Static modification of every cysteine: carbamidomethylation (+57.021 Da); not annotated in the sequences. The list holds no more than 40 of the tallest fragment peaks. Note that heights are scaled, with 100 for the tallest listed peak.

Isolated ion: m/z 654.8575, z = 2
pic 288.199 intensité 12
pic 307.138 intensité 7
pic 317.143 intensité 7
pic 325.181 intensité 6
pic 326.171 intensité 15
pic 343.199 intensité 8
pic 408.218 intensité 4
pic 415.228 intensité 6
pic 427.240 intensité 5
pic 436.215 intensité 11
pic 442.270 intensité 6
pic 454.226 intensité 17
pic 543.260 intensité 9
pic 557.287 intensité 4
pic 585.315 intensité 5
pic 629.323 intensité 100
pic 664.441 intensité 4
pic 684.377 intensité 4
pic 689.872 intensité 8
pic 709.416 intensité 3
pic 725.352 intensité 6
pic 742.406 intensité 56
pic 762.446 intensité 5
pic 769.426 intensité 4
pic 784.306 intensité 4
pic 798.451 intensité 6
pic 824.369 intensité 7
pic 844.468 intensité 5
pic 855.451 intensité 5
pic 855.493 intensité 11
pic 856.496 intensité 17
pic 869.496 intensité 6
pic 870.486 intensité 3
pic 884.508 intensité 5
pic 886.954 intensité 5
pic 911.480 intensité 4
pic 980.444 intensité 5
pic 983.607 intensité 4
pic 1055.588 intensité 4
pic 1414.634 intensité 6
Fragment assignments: y(2) (288.20), b(3) (326.17), int ITQ (343.20), b(4)-H2O (436.22), b(4) (454.23), y(5) (629.32), y(6) (742.41), y(7) (855.49)
Peptide candidates: {"[-17.0265]-QITQLLPEDLR": "high"}
PTMs: cyclisation to pyroglutamate on the N-terminus | Precursor mass error: -6.2 ppm | Explained intensity: 56% | Backbone bonds with an ion: 5 of 10 | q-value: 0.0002 | Protein: 5'-deoxynucleotidase HDDC2 (Hddc2, Q3SXD3) | Residues: 103-113 | Organism: Mus musculus | Residues whose order the peaks leave open: Q1-T3, P7-D9, L10-R11

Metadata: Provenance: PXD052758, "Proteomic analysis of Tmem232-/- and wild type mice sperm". Sample source (organism): Mus musculus. Sample conditions: material: sperm from caudal epididymis; time: 8 weeks old; multiplexed genotypes: Tmem232 knockout and wild type. The peptides result from digestion with trypsin. The instrument was timsTOF Pro. Processing: isotope clusters collapsed and converted to charge 1; other peaks left as measured.